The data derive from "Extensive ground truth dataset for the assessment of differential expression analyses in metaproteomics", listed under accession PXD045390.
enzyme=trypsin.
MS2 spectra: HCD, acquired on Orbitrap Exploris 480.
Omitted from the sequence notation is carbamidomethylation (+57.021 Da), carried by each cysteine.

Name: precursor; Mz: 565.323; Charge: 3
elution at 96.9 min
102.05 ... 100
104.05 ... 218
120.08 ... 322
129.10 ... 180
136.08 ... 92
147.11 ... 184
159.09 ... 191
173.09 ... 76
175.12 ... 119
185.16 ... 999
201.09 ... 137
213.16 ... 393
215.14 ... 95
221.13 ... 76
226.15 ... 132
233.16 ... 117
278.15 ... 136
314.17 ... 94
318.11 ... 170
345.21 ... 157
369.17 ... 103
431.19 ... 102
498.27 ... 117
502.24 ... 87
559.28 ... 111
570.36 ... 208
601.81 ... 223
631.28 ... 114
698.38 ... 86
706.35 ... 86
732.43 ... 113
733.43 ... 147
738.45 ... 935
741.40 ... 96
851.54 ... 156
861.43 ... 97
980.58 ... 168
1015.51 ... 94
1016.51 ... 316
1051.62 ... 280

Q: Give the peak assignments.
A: 147.11: y1 +K, 345.21: y3 +PT, 570.36: y5 +PK, 738.45: y7 +PA, 851.54: y8 +L, 980.58: y9 +E, 1051.62: y10 +A, 741.40: y14++, 213.16: b2 +LV, 129.10: y1-H2O, 185.16: a2, 173.09: int(AE-CO), 201.09: int(AE), 226.15: int(PK), 314.17: int(LAE), 318.11: int(ADM), 102.05: E immonium, 104.05: M immonium

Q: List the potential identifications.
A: LVADMLAELPAPKPTK (secure, 99%)

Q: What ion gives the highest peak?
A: The ion observed at m/z 185.16 is a2. It represents the first 2 residues (LV), charge 1+, minus CO.

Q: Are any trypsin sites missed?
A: No site was missed.

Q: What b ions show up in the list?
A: b2.

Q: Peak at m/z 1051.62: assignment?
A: The ion y10 accounts for m/z 1051.62: the last 10 residues (AELPAPKPTK), charge 1+.